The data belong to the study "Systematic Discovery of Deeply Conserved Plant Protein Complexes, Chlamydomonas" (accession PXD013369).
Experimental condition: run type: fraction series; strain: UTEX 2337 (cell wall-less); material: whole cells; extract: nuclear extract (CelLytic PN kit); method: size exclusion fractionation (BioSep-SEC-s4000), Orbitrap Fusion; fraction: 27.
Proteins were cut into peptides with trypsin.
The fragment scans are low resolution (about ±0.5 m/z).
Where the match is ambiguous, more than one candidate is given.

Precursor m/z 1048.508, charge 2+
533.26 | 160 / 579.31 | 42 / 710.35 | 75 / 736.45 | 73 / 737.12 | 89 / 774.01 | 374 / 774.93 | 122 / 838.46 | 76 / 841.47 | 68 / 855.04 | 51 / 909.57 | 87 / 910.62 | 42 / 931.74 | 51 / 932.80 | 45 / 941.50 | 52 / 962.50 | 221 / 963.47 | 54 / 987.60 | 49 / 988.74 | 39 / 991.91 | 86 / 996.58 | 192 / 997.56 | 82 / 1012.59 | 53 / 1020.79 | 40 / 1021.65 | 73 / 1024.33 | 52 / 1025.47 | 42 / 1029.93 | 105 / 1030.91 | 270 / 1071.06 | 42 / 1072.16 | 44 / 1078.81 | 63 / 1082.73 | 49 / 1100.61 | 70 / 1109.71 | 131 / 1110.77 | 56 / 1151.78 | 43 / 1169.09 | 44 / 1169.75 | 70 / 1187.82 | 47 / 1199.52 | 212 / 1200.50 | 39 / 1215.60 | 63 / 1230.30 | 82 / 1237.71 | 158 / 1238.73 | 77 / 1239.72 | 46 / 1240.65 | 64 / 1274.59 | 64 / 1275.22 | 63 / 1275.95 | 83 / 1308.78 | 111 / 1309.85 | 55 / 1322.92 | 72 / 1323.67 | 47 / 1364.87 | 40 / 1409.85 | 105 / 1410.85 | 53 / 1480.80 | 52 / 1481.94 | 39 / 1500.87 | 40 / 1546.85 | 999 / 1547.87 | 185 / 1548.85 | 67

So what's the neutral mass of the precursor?
Using (m/z − 1.00728) × 2, the mass is 2095.001 Da.

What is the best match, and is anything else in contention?
TLQSDAATAQLSAQMFDAAR, 0.99

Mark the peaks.
579.31 = y5 | 710.35 = y6 | 838.46 = y7 | 909.57 = y8 | 996.58 = y9 | 1109.71 = y10 | 1237.71 = y11 | 1308.78 = y12 | 1409.85 = y13 | 1480.80 = y14 | 987.60 = b10 | 1100.61 = b11 | 1187.82 = b12 | 841.47 = b9-H2O | 1082.73 = b11-H2O | 1169.75 = b12-H2O | 1240.65 = b13-H2O | 1500.87 = b15-NH3 | 910.62 = y8 13C | 988.74 = b10 13C | 997.56 = y9 13C | 1110.77 = y10 13C | 1238.73 = y11 13C | 1309.85 = y12 13C | 1410.85 = y13 13C | 1481.94 = y14 13C

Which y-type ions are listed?
y5, y6, y7, y8, y9, y10, y11, y12, y13 and y14.

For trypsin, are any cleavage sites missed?
No, none.

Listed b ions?
b10, b11 and b12.

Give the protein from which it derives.
RAP domain-containing protein (CHLRE_09g389541v5, A0A2K3DE07), residues 534 to 553.